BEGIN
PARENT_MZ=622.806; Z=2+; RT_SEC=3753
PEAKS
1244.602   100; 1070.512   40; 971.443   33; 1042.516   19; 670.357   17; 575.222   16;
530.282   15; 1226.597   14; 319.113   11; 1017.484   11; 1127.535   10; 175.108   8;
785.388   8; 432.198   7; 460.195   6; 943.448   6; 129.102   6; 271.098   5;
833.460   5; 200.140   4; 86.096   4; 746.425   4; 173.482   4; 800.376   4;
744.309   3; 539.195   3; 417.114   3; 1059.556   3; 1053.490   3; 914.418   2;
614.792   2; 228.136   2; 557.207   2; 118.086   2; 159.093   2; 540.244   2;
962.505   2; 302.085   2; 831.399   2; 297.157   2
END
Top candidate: NLWRDDNGVGV
Reliability: almost certain, 99%
Monoisotopic mass: 1243.5945 Da
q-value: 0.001
Protein: Sacsin (SACS, Q9NZJ4)
Position in protein: 2895-2905
Protein's organism: Homo sapiens
Measured neutral mass: 1243.597 Da
Assignments: {"86.096": "imm. L/I", "118.086": "y1", "159.093": "imm. W", "175.108": "y2", "200.140": "a2", "228.136": "b2", "800.376": "b6", "831.399": "y8", "914.418": "b7", "943.448": "a8", "971.443": "b8", "1017.484": "y9", "1042.516": "a9", "1053.490": "b9-NH3", "1070.512": "b9", "1127.535": "b10"}
Probably co-isolated: SVPESPEFVRV, charge 2, m/z 623.33; its peaks: y6 746.425, y7 833.460, y8 962.505, y9 1059.556

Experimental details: The sample is from Homo sapiens. Sample details: run type: fraction series; strain: SK-N-MC expressing HLA-A*02:01; material: cells; health: Ewing sarcoma; treatment: untreated; extract: HLA class I peptides (bb7.2 immunoprecipitation); fraction: 10. Prep note: protease digestion skipped. Spectra were acquired on Orbitrap Fusion.